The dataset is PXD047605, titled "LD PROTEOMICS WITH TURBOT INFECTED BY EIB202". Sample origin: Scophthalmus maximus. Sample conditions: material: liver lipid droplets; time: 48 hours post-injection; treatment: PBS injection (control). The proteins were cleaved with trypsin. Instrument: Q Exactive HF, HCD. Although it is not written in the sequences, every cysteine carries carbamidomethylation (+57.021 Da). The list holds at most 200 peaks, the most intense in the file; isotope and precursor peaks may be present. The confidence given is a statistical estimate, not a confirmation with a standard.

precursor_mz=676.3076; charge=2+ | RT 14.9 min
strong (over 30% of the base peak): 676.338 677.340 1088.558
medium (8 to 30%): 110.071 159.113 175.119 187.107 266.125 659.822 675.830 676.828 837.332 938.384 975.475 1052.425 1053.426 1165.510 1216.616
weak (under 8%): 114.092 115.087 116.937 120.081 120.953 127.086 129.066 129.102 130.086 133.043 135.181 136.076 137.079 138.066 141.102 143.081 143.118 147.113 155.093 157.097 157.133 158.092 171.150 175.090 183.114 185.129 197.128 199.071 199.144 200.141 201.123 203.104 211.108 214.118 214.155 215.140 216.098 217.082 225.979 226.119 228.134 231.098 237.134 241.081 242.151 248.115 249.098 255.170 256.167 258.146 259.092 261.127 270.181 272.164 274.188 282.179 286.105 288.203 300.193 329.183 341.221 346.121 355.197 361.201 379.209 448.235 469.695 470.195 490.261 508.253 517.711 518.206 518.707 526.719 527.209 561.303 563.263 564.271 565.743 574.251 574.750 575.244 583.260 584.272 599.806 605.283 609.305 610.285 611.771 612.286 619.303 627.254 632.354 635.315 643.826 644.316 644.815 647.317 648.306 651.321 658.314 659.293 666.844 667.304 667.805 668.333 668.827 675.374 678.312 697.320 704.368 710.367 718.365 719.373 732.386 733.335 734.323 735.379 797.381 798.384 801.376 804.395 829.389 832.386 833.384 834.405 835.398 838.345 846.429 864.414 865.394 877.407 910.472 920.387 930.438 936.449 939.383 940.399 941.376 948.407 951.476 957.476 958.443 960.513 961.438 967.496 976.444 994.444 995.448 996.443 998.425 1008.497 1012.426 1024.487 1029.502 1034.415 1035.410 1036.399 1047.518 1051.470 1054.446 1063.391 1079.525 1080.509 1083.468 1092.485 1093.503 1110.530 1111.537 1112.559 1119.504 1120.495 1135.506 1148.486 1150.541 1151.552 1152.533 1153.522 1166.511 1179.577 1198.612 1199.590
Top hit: SVINTCNDCIR, almost certain
Mods: only the fixed ones; Cleavages seen: 8 of 10; Neutral mass: 1350.601 Da; Residues whose order the peaks leave open: S1-V2, C6-N7
Fragment ions:
175.119: y1
288.203: y2
448.235: y3
563.263: y4
837.332: y6
938.384: y7
469.695: y7^2+
1052.425: y8
526.719: y8^2+
1165.510: y9
583.260: y9^2+
187.107: b2
300.193: b3
158.092: y1-NH3
659.293: y5-H2O
1034.415: y8-H2O
1035.410: y8-NH3
517.711: y8-H2O^2+
518.206: y8-NH3^2+
1148.486: y9-NH3
574.251: y9-H2O^2+
282.179: b3-H2O
159.113: a2
667.304: precursor-H2O^2+
133.043: imm C(cam)
470.195: y7^2+ isotope
518.707: y8-NH3^2+ isotope
564.271: y4 isotope
574.750: y9-H2O^2+ isotope
667.805: precursor-H2O^2+ isotope
939.383: y7 isotope
1053.426: y8 isotope
1166.511: y9 isotope
Probable co-eluting peptide: AAVSGGISTVM[Oxidation]STR, 2+, precursor 676.84. Ions: b2 143.081, b3 242.151, b4 329.183, y5 609.305, y7 797.381, y8 910.472, y11 1111.537